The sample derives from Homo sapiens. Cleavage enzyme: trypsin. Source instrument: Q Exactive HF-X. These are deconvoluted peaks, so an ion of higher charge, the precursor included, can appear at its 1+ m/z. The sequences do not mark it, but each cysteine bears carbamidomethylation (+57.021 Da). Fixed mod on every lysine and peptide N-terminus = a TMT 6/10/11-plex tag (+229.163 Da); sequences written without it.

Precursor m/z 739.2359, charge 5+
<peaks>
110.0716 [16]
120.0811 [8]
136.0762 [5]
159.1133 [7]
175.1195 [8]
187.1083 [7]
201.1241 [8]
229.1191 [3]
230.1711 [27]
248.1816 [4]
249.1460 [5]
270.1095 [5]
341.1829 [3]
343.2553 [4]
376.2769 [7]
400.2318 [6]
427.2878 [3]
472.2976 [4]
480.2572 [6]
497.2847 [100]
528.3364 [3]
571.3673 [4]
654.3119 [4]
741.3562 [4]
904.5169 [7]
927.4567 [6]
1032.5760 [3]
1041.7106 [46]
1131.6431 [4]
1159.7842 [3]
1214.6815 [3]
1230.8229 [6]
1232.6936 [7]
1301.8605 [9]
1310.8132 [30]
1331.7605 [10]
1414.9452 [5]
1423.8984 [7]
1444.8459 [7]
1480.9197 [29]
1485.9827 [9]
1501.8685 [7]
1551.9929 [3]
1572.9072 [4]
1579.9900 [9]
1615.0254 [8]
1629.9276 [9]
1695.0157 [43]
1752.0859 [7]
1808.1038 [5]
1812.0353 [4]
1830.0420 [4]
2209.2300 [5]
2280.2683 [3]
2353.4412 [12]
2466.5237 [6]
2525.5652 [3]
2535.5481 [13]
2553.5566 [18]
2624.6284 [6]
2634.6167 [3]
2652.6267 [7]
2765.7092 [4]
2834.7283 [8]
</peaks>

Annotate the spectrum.
- 159.1133: int(SV-CO)
- 175.1195: y1
- 187.1083: int(SV)
- 201.1241: int(LS)
- 229.1191: int(EV)
- 230.1711: intact tag
- 249.1460: y4++
- 270.1095: int(PGD)
- 343.2553: b1
- 400.2318: y3
- 472.2976: b2
- 480.2572: y4-NH3
- 497.2847: y4
- 571.3673: b3
- 741.3562: y6
- 927.4567: y8
- 1041.7106: b5
- 1310.8132: b8
- 1423.8984: b9
- 1480.9197: b10
- 1551.9929: a11
- 1579.9900: b11
- 1695.0157: b12
- 1808.1038: b13
- 2353.4412: b16
- 2466.5237: b17
- 2525.5652: a18
- 2535.5481: b18-H2O
- 2553.5566: b18
- 2624.6284: a19
- 2634.6167: b19-H2O
- 2652.6267: b19
- 2765.7092: b20
- 2834.7283: b21-H2O

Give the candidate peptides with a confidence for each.
IEVIKPGDLGVDLTSKLSVISVEDPPQR
Reliability: confident, 99%

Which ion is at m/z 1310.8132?
m/z 1310.8132 is labelled b8, which refers to the first 8 residues (IEVIKPGD), charge 1+.